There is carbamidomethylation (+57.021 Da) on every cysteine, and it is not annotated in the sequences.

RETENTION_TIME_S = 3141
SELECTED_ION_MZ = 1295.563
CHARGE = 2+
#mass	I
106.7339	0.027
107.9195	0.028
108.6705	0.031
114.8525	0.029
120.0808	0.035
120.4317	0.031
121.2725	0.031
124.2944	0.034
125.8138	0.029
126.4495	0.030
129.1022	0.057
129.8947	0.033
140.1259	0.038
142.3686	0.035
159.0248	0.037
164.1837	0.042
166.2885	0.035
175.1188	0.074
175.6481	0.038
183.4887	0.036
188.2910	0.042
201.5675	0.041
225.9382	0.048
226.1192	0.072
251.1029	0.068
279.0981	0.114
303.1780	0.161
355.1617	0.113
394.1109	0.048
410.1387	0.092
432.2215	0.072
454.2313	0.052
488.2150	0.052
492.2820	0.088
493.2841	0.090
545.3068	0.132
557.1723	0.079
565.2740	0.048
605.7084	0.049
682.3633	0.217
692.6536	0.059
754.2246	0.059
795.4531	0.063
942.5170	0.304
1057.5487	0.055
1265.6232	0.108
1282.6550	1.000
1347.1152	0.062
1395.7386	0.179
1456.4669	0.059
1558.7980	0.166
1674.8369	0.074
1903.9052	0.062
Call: DYMM(ox)MDNDYLPQDFLHLEQR 0.80 / DYMMM(ox)DNDYLPQDFLHLEQR 0.05
Ion assignments, assuming the first:
175.1188: y1
303.1780: y2
432.2215: y3
545.3068: y4
682.3633: y5
795.4531: y6
942.5170: y7
1057.5487: y8
1282.6550: y10
1395.7386: y11
1558.7980: y12
279.0981: b2
410.1387: b3
557.1723: b4
1265.6232: y10-NH3
251.1029: a2
226.1192: internal-PQ
394.1109: internal-M(ox)MD
454.2313: internal-LPQD
488.2150: internal-PQDF
120.0808: Imm-F

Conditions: Sample from Prevotella intermedia ATCC 25611 = DSM 20706. The sample: strain: ATCC 25611; medium: brain-heart infusion and tryptic soy broth with hemin, vitamin K and cysteine; time: 24 h growth. The protease here was trypsin. Instrument: Orbitrap Fusion Lumos.